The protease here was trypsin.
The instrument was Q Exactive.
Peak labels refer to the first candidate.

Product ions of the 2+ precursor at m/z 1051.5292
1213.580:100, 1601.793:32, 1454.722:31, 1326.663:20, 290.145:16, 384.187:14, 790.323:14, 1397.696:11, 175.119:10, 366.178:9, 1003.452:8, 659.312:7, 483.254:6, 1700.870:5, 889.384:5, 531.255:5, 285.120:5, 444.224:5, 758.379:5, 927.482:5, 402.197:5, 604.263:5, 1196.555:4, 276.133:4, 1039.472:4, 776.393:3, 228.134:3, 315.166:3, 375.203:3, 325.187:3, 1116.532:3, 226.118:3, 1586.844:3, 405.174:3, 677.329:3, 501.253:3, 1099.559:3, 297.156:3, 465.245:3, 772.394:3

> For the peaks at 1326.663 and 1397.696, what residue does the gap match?
The match is alanine (A): gap 71.033, residue mass 71.037.

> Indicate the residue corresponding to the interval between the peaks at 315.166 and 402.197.
The spacing of 87.031 matches serine (S), whose residue mass is 87.032.

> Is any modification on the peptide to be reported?
Nope.

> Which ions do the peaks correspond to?
175.12 y1+; 228.13 LN internal; 276.13 FGA internal; 290.15 y2+; 297.16 b4-H2O+; 315.17 b4+; 325.19 PLN internal; 375.20 VFGA internal; 384.19 b5-H2O+; 402.20 b5+; 405.17 y3+; 483.25 b6-H2O+; 604.26 y5+; 758.38 b9-H2O+; 776.39 b9+; 790.32 y7+; 1003.45 y9+; 1116.53 y10+; 1196.56 y11-NH3+; 1213.58 y11+; 1326.66 y12+; 1397.70 y13+; 1454.72 y14+; 1601.79 y15+; 1700.87 y16+

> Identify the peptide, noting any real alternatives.
1. VSAGSVFGALPLNVGEQADDR [99%]